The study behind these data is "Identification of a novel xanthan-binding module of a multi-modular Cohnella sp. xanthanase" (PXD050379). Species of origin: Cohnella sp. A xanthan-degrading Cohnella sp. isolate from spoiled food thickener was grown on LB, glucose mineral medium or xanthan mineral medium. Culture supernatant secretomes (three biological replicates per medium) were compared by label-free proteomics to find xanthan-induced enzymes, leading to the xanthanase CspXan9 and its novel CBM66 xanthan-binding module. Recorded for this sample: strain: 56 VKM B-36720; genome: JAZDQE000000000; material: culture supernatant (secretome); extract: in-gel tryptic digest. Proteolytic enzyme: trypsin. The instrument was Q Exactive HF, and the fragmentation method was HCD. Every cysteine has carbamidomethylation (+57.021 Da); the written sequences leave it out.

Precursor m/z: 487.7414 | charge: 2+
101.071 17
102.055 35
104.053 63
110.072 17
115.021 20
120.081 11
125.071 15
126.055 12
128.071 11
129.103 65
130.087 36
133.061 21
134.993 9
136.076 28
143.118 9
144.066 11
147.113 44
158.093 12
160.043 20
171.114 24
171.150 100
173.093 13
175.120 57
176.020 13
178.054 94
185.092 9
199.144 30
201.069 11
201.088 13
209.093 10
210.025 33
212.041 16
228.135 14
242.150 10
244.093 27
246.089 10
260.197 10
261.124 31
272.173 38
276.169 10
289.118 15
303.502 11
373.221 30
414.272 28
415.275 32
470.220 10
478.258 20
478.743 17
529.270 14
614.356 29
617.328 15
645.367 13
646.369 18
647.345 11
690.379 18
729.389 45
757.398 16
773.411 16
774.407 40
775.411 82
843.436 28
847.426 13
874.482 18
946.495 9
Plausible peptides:
  MNDQLTPR (prob. 0.98)
Molecular formula: C39H67N13O14S
Monoisotopic mass: 973.4651 Da
Precursor mass error: +3.2 ppm
Bond coverage: 6 of 7
Source protein: ATP-dependent protease ATPase subunit HslU (hslU, A0ABT6THL9)
Residues the ladder does not order: Q4-L5
Fragment ions: y1 +R (175.12) | y2 +P (272.17) | y3 +T (373.22) | y5 +QL (614.36) | y6 +D (729.39) | y7 +N (843.44) | b2 +MN (246.09) | y1-NH3 (158.09) | immonium Q (101.07) | immonium M (104.05)